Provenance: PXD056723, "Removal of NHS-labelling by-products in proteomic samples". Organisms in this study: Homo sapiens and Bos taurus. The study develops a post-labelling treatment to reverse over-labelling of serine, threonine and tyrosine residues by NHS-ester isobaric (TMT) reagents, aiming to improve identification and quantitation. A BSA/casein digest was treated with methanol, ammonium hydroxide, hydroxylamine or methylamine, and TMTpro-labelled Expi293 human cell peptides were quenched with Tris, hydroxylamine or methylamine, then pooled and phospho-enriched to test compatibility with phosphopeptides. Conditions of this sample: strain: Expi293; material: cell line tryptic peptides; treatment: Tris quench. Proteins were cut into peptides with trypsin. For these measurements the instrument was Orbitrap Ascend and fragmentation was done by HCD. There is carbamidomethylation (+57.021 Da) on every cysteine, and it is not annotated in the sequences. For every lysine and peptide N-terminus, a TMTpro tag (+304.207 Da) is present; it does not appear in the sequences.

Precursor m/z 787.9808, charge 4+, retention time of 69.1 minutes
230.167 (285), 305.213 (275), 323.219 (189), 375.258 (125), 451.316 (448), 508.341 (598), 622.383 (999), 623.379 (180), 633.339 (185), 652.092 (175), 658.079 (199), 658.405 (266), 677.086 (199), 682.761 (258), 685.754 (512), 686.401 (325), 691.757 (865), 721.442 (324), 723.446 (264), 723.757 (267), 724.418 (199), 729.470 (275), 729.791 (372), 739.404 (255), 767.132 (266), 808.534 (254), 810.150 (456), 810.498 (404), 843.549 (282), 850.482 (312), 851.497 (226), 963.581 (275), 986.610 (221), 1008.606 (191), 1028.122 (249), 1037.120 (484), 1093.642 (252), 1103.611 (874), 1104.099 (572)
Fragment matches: 622.38 is y3, 691.76 is b14^3+, 508.34 is y2, 1037.12 is b14^2+, 810.15 is b17^3+, 451.32 is y1, 721.44 is y4, 850.48 is y5, 305.21 is whole tag, 729.47 is b15^3+, 963.58 is y6, 1028.12 is b14-H2O^2+, 986.61 is b13^2+, 658.08 is b13^3+
Proposed peptide: IKDRLPLAVVGSNTIIEVNGK (90%)
Modifications: only the fixed ones
Elemental formula: C123[13C]21H249N31[15N]6O39
Theoretical neutral mass: 3147.9165 Da
Explained intensity: 45%
Backbone bonds with an ion: 8 of 20
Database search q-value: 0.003
Measured neutral mass: 3147.894 Da